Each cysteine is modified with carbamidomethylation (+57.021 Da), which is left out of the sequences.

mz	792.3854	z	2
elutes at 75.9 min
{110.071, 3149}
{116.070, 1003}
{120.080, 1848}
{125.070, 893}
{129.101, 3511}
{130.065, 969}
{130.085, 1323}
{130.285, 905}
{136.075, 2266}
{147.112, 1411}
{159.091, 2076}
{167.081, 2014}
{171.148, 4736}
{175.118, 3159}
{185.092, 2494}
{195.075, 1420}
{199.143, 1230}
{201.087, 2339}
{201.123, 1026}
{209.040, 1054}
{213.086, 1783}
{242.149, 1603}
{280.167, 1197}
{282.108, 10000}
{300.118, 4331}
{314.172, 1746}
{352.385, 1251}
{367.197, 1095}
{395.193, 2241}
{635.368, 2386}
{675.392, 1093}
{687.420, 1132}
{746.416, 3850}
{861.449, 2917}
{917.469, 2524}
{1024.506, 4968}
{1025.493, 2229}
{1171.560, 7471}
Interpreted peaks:
ion	m/z
Imm-F	120.080
Imm-Y	136.075
y_1+	175.118
a_2+	185.092
b_2-H2O+	195.075
internal SI	201.123
b_2+	213.086
b_3-H2O+	282.108
b_3+	300.118
b_4-H2O+	395.193
y_7+	746.416
y_8+	861.449
y_9+	1024.506
y_10+	1171.560
Hits:
1. DPSIFYDVNVTGTR [99%]
Formula: C70H106N18O24
Monoisotopic mass: 1582.7627 Da
Error: -4.1 ppm
Explained intensity: 54%
Bonds covered: 7 of 13
Protein match: Putative dihydroflavonol-4-reductase (dfrA, A0A0K2G7R6)
Location: 81-94
Observed mass: 1582.756 Da
Residues whose order the peaks leave open: D1-P2, V8-T13

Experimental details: The sample analysed here came from Nitrospira moscoviensis. Recorded for this sample: run type: fraction series; strain: M-1; genome: NZ_CP011801.1; material: cells; medium: NOB mineral salts medium with nitrite; setting: membrane bioreactor, steady state; extract: soluble protein fraction, high pH reversed-phase fractionated; fraction: high pH fraction 8. Proteolysis was carried out with trypsin. Instrument = Q Exactive.